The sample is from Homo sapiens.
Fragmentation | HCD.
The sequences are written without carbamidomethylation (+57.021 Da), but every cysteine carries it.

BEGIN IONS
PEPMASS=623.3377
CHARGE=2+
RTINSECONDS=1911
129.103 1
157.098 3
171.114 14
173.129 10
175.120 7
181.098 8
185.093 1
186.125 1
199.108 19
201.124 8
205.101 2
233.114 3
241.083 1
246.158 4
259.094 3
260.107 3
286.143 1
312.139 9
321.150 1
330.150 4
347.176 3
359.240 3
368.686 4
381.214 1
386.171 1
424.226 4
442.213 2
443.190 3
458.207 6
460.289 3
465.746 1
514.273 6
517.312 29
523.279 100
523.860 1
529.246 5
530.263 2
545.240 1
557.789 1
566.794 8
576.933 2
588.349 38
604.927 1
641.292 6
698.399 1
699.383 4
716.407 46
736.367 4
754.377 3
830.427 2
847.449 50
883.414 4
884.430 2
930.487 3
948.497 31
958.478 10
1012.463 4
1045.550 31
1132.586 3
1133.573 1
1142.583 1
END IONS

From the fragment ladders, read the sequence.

The precursor m/z of 623.3377 at charge 2+ translates to a neutral mass of 1244.661 Da.

The y-ion series, read from the C-terminus, with a start of 19.018 (water plus a proton):
y1 175.120: +156.102 = R
y2 246.158: +71.038 = A
y3 359.240: +113.082 = L/I
y4 460.289: +101.049 = T
y5 517.312: +57.023 = G
y6 588.349: +71.037 = A
y7 716.407: +128.058 = Q
y8 847.449: +131.042 = M
y9 948.497: +101.048 = T
y10 1045.550: +97.053 = P
y11 1132.586: +87.036 = S
From: last y ion; to: whole peptide (MH+); difference: 113.08 = L/I

Series: b; read from: N-terminus; start: a proton (1.007):
b2 201.124: +200.117 = a gap that may be L/I + S, or T + V (this step gives no order)
b? 530.263: +329.139 = a gap (residues unknown)

With a calculated mass of 1244.655 Da, LSPTMQAGTIAR is the matched peptide. The masses do not tell L from I, so that choice is not read from the ladders.

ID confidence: 0.99
Fragment assignments: 523.279: y(10) 2+, 847.449: y(8), 716.407: y(7), 588.349: y(6), 948.497: y(9), 1045.550: y(10), 517.312: y(5), 199.108: internal PT, 171.114: internal PT-CO, 173.129: a(2), 312.139: internal PTM-H2O, 181.098: internal PT-H2O, 201.124: b(2), 566.794: y(11) 2+, 175.120: y(1), 514.273: y(10)-H2O 2+, 458.207: internal PTMQ, 529.246: internal PTMQA, 699.383: y(7)-NH3, 330.150: internal PTM, 246.158: y(2), 424.226: y(8) 2+, 460.289: y(4), 157.098: internal SP-CO, 1132.586: y(11), 930.487: y(9)-H2O, 359.240: y(3), 260.107: internal MQ, 830.427: y(8)-NH3, 530.263: b(5), 465.746: y(9)-H2O 2+, 698.399: y(7)-H2O, 286.143: internal SPT, 185.093: internal SP, 381.214: b(4)-H2O, 557.789: y(11)-H2O 2+